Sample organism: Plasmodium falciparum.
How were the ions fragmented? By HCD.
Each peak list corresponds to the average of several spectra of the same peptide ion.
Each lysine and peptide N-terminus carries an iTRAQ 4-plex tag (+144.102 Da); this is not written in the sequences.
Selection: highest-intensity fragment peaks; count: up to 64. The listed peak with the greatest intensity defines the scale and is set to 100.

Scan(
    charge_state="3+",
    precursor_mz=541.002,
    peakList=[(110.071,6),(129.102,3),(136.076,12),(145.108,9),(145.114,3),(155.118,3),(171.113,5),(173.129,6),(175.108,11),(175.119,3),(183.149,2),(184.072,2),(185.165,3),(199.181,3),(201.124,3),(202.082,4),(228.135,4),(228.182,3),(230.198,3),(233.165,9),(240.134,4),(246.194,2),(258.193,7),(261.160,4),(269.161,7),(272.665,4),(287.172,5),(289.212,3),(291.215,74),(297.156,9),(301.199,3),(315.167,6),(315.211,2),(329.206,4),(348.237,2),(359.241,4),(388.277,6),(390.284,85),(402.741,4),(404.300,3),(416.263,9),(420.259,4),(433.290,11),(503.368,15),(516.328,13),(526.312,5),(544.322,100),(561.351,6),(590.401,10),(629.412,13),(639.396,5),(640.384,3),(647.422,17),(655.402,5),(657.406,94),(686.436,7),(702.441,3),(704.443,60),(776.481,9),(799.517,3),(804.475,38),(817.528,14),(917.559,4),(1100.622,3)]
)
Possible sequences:
#1 LTGQLFLGGSIVK (very strong)
Modified residues: only the fixed ones
Molecular formula: C70[13C]6H129N17[15N]2O19
Theoretical neutral mass: 1619.9854 Da
Share of listed intensity explained: 83%
Backbone bonds with an ion: 12 of 12
Order not shown by the fragments: none
Peak identities: 145.11 intact tag, 171.11 int LG, 173.13 int SI-CO, 184.07 int GGS-H2O, 201.12 int SI, 202.08 int GGS, 228.14 int LGG, 230.20 a1, 233.17 int LF-CO, 258.19 b1, 261.16 int LF, 291.22 y1, 315.17 int LGGS, 315.21 y5-H2O++, 359.24 b2, 390.28 y2, 416.26 b3, 503.37 y3, 516.33 a4, 526.31 b4-H2O, 544.32 b4, 590.40 y4, 629.41 y5-H2O, 639.40 b5-H2O, 640.38 b5-NH3, 647.42 y5, 657.41 b5, 686.44 y6-H2O, 704.44 y6, 776.48 a6, 799.52 y7-H2O, 804.48 b6, 817.53 y7, 917.56 b7, 1100.62 b10-H2O